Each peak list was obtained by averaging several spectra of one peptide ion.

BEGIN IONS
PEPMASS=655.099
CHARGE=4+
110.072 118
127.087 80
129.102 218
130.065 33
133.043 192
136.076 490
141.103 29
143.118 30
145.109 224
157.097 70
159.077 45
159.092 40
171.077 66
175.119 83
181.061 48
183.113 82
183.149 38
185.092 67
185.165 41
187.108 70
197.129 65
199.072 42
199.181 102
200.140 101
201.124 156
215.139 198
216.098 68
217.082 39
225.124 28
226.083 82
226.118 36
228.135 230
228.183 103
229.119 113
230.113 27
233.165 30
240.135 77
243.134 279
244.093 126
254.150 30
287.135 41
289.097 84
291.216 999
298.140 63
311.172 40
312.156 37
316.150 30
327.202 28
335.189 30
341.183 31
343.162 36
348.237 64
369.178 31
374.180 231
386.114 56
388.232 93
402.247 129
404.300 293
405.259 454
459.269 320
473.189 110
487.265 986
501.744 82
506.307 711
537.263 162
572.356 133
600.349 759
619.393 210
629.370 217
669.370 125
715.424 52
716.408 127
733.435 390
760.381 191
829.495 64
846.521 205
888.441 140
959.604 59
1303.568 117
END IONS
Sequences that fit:
- [iTRAQ4plex]-DNLLC[Carbamidomethyl]QNADDLELIINLTNK[iTRAQ4plex] | 0.99
PTMs: an iTRAQ 4-plex tag on the N-terminus, carbamidomethylation on C5 and an iTRAQ 4-plex tag on K20 | Share of listed intensity explained: 68% | Bonds covered: 14 of 19 | Residues the ladder does not order: D1-N2, N7-D9, L11-L13
Peak labels: 291.22 y1; 405.26 y2; 506.31 y3; 619.39 y4; 733.44 y5; 846.52 y6; 959.60 y7; 715.42 y11^2; 374.18 b2; 487.27 b3; 600.35 b4; 760.38 b5; 888.44 b6; 1303.57 b10; 388.23 y2-NH3; 716.41 y5-NH3; 829.50 y6-NH3; 459.27 a3; 572.36 a4; 197.13 internal LT-H2O; 200.14 internal NL-CO; 201.12 internal DL-CO; 215.14 internal LT; 216.10 internal TN; 225.12 internal LE-H2O; 228.14 internal NL; 229.12 internal DL; 243.13 internal LE; 289.10 internal C[Carbamidomethyl]Q; 473.19 internal DDLE; 133.04 immonium C(cam); 145.11 cleaved tag

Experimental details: Source organism: Plasmodium falciparum. The experiment used HCD for fragmentation.